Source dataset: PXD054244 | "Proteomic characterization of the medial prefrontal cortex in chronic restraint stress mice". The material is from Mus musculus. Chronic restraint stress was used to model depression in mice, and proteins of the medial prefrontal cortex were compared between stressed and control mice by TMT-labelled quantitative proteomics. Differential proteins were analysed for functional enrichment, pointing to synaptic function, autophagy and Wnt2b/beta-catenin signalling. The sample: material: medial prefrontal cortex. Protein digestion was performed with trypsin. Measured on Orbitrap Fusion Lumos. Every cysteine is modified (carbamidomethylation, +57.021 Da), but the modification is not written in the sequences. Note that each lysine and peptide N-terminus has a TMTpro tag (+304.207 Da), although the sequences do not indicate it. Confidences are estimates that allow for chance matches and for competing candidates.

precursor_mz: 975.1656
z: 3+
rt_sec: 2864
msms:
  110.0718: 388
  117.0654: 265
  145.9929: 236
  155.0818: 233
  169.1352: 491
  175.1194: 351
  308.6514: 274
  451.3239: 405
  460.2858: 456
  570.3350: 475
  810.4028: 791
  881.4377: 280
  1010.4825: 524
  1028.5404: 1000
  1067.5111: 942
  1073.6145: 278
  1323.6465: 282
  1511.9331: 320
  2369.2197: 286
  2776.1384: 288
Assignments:
ion	m/z
y1 +R	175.1194
y4 +ATL	460.2858
y9	1028.5404
b5	810.4028
b6 +A	881.4377
b7 +E	1010.4825
b8 +G	1067.5111
internal GP	155.0818
Assignment: ESSMAAEGPVVLYQEPQLDDATLR
Chance of being right: 0.90
PTMs: only the fixed ones; Chemical formula: C120[13C]7H204N30[15N]2O44S; Theoretical neutral mass: 2922.4605 Da; Precursor mass error: +4.9 ppm; Protein: Phosphatidylinositol-3,5-bisphosphate 3-phosphatase MTMR3 (Mtmr3, Q8K296); Protein's organism: Mus musculus; Order taken from the database: E1-A5, P9-E15, P16-D20, A21-L23